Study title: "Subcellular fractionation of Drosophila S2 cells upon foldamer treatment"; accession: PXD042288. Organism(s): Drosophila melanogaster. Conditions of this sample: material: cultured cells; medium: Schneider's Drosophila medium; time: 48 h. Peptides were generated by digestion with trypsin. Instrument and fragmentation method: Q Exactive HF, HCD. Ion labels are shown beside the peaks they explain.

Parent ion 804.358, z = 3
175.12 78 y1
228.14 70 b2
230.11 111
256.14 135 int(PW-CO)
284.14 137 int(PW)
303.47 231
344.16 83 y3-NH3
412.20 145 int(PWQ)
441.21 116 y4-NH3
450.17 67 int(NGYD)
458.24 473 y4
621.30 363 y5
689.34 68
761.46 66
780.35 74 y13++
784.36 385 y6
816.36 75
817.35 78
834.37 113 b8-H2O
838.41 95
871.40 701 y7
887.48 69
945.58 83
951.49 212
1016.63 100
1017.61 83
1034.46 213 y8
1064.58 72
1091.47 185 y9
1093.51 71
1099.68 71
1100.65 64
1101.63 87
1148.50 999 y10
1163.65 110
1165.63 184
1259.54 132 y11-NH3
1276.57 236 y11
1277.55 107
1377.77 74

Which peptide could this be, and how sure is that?
LNGYDTSTPWQGGYSYYPGER [0.99]

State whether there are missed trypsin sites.
Zero missed sites.